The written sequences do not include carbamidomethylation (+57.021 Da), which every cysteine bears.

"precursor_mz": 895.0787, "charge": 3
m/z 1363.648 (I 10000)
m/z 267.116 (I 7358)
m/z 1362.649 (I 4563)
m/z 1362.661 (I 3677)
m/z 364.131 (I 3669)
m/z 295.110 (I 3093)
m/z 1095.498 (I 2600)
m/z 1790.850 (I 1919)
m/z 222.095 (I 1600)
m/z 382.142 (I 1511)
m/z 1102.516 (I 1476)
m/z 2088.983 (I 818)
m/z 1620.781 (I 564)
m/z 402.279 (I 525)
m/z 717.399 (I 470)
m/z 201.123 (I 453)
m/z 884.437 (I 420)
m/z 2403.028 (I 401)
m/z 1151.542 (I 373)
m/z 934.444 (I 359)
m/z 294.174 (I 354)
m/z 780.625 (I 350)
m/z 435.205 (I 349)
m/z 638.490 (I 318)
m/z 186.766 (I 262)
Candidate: no confident match

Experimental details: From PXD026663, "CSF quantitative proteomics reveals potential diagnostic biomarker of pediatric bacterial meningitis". Species sampled: Homo sapiens. Sample details: material: cerebrospinal fluid. The proteins underwent trypsin digestion. The instrument used was Q Exactive. Multiply charged fragments may be listed at their singly charged m/z, since the data were charge-deconvoluted.